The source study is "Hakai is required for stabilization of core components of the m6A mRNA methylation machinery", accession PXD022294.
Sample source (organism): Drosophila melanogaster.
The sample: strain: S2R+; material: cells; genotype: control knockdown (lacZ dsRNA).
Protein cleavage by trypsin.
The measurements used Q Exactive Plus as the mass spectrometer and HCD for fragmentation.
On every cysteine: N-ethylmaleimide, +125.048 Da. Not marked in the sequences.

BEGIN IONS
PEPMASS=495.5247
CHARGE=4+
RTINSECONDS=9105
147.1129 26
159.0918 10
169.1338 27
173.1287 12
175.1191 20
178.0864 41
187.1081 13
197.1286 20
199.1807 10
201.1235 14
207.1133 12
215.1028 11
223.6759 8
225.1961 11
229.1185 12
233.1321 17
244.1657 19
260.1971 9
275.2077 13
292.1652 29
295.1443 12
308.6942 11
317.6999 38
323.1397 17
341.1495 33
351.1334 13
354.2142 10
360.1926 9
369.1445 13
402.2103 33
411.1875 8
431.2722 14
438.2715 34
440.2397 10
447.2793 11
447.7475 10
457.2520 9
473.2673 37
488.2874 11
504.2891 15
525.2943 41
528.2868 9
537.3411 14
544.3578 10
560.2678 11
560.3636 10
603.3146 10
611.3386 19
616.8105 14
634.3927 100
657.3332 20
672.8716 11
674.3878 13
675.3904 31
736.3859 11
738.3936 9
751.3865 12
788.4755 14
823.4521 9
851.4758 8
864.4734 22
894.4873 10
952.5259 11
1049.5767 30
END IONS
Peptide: (+42.01)-YYWGHKEILIPVYKK 0.85; or something unlisted 0.15
Chemical formula: C99H143N21O22; Precursor error: -1.0 ppm; Share of listed intensity explained: 34%; Bond coverage: 8 of 14; Neutral mass: 1978.070 Da; Order not fixed by the main ion series: Y1-Y2, W3-I8
Annotated peaks: y1 147.1129; immonium W 159.0918; a1 178.0864; y2 275.2077; y5²⁺ 317.6999; a2 341.1495; b2-H2O 351.1334; int(PVY) 360.1926; b2 369.1445; y3 438.2715; int(PVYK) 488.2874; y4 537.3411; b8²⁺ 560.2678; b9²⁺ 616.8105; y5 634.3927